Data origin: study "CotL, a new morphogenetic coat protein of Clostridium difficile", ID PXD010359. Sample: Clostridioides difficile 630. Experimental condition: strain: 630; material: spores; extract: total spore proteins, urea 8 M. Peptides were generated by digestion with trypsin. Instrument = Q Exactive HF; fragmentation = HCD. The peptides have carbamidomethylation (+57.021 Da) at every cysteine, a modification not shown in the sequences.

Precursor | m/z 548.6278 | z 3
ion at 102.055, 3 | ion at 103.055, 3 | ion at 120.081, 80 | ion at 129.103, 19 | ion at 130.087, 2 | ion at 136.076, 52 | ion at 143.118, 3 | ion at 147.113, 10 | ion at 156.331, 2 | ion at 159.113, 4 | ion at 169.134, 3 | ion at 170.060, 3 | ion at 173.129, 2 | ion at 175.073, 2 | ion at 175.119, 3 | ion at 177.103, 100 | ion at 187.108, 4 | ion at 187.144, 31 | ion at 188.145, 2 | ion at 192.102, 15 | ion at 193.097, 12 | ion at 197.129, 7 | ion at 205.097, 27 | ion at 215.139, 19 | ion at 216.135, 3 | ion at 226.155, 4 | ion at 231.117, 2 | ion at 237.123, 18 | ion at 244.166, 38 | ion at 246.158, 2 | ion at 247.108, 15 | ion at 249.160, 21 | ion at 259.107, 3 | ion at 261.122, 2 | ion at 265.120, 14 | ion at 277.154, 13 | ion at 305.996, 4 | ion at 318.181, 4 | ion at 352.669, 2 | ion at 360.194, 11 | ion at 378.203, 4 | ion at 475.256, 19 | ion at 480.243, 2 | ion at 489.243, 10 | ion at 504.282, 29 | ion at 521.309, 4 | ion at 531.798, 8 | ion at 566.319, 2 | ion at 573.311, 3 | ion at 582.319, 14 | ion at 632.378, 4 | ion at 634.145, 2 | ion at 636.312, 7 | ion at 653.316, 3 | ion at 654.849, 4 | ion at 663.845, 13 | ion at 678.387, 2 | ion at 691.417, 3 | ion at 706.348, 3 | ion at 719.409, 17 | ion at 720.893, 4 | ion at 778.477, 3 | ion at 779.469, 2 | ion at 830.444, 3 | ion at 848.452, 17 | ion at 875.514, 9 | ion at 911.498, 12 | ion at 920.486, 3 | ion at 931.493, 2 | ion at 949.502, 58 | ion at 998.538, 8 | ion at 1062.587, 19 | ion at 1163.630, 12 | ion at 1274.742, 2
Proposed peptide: GFIYTLTESKPYPK
Confidence: confident, 99%
Molecular formula: C79H118N16O22
Calculated mass: 1642.8607 Da
Backbone bonds with an ion: 11 of 13
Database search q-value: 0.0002
Protein's organism: Clostridioides difficile
Precursor neutral mass: 1642.862 Da
Explained peaks: 147.11 is y1; 244.17 is y2; 504.28 is y4; 632.38 is y5; 719.41 is y6; 848.45 is y7; 949.50 is y8; 475.26 is y8++; 1062.59 is y9; 531.80 is y9++; 1163.63 is y10; 582.32 is y10++; 663.85 is y11++; 205.10 is b2; 318.18 is b3; 129.10 is y1-H2O; 130.09 is y1-NH3; 226.16 is y2-H2O; 830.44 is y7-H2O; 931.49 is y8-H2O; 573.31 is y10-H2O++; 654.85 is y11-H2O++; 177.10 is a2; 187.14 is TL-CO internal; 197.13 is TL-H2O internal; 215.14 is TL internal; 216.14 is SK internal; 237.12 is YT-CO internal; 247.11 is YT-H2O internal; 249.16 is IY-CO internal; 261.12 is PY internal; 265.12 is YT internal; 277.15 is IY internal; 360.19 is IYT-H2O internal; 378.20 is IYT internal; 102.06 is imm(E); 120.08 is imm(F); 136.08 is imm(Y); 188.15 is TL-CO internal isotope
Likely interfering peptide: VSGYAVNFIK (2+, m/z 549.30): 187.11 is b2; 521.31 is y4; 691.42 is y6; 911.50 is y8; 998.54 is y9